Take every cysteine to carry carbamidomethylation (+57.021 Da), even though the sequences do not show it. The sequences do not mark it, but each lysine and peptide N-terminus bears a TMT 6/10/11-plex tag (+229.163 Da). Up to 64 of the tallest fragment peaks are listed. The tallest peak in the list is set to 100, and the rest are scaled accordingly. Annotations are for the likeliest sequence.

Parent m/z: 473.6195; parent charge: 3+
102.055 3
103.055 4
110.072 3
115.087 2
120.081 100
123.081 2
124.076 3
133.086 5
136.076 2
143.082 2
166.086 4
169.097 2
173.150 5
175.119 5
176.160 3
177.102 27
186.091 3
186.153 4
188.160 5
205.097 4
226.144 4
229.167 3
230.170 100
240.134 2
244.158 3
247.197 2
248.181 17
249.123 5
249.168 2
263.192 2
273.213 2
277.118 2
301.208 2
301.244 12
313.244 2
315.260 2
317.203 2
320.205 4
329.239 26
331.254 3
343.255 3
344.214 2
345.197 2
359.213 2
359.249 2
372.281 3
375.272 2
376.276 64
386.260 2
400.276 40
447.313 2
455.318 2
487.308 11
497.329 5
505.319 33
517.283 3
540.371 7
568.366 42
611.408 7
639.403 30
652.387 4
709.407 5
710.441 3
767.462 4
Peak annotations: 376.276 is y1 +K, 505.319 is y2 +E, 652.387 is y3 +F, 709.407 is y4 +G, 329.239 is b1 +V, 400.276 is b2 +A, 497.329 is b3 +P, 568.366 is b4 +A, 639.403 is b5 +A, 710.441 is b6 +A, 767.462 is b7 +G, 359.249 is y1-NH3, 487.308 is y2-H2O, 244.158 is y2-H2O^2, 301.244 is a1, 372.281 is a2, 540.371 is a4, 611.408 is a5, 115.087 is internal AA-CO, 143.082 is internal AA, 169.097 is internal AP, 177.102 is internal GF-CO, 205.097 is internal GF, 240.134 is internal APA, 249.123 is internal FE-CO, 277.118 is internal FE, 102.055 is imm E, 120.081 is imm F, 230.170 is cleaved tag
Best match: VAPAAAGFEK
Estimated probability: 99%
PTMs: only the fixed ones
Chemical formula: C60[13C]8H109N13[15N]2O17
Theoretical neutral mass: 1417.8335 Da
Precursor mass error: +2.2 ppm
Backbone bonds with an ion: 9 of 9
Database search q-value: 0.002
Neutral mass: 1417.837 Da
Peptide ends: one end was not made by the enzyme
Residues the ladder does not order: none

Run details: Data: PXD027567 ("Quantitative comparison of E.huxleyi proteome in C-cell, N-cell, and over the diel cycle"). Organism: Emiliania huxleyi. Digestion was done with trypsin. Note that the data were acquired on Q Exactive HF with HCD fragmentation.